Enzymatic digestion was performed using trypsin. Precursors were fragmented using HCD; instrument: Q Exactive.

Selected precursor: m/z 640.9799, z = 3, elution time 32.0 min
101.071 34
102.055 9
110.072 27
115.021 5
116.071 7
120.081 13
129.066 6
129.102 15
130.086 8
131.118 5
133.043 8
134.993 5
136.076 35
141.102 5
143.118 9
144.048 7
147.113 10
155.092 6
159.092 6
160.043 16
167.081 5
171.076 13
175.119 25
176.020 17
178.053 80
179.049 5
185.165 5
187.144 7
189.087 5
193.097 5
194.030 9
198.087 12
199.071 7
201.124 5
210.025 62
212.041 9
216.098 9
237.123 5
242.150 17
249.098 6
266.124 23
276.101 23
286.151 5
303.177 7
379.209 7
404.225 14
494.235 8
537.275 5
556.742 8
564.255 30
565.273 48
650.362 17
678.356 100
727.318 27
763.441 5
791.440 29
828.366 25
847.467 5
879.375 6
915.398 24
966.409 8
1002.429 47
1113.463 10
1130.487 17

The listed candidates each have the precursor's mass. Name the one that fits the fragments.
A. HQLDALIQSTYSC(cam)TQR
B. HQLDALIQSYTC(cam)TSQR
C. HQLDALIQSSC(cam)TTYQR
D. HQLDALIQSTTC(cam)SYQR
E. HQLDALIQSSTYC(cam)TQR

Answer: E

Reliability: 0.99
What each peak is: 175.119: y1, 303.177: y2, 404.225: y3, 564.255: y4, 727.318: y5, 828.366: y6, 915.398: y7, 1002.429: y8, 1130.487: y9, 266.124: b2, 379.209: b3, 494.235: b4, 565.273: b5, 678.356: b6, 791.440: b7, 286.151: y2-NH3, 1113.463: y9-NH3, 556.742: y9-H2O²⁺, 249.098: b2-NH3, 537.275: a5, 650.362: a6, 763.441: a7, 171.076: int ST-H2O, 189.087: int ST, 198.087: int QS-H2O, 216.098: int QS, 242.150: int QL, 101.071: imm. Q, 110.072: imm. H, 133.043: imm. C(cam), 136.076: imm. Y